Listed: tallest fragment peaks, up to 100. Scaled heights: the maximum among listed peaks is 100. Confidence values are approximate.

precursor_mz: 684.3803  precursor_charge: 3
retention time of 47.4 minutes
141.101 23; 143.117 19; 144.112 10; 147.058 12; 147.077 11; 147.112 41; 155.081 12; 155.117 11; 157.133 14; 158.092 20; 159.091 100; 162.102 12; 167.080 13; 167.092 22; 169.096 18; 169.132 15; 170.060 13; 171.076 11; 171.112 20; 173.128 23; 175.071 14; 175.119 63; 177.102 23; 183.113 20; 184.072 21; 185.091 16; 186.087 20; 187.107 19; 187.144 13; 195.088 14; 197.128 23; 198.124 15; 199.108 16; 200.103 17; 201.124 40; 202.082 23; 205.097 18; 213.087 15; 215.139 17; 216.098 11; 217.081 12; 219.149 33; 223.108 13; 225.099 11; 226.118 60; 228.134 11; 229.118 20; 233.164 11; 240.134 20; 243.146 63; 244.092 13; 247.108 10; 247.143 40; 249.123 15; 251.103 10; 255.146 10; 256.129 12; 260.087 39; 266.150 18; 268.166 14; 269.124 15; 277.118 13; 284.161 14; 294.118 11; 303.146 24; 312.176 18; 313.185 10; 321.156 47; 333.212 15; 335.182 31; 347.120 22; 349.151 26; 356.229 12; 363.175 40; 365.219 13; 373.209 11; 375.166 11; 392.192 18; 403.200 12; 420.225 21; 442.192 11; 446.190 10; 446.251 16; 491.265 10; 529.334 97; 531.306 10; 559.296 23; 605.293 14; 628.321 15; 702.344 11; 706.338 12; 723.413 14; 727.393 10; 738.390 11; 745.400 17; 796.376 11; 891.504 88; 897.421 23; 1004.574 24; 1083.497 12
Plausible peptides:
  AK[+43.0058]LSSGDVFVIPAGHPVSVK: 40%
Neutral mass: 2050.119 Da
Fragment matches:
147.112	y1+
226.118	b2-NH3+
243.146	b2+
260.087	internal-SGD
266.150	internal-PVS-H2O
284.161	internal-PVS
333.212	y3+
347.120	internal-SSGD
356.229	b3+
363.175	internal-PAGH
446.251	y9++
529.334	y5+
559.296	internal-PAGHPV
702.344	b7+
723.413	y7+
891.504	y9+
1004.574	y10+

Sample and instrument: Proteins were cut into peptides with trypsin. Fragmentation: HCD.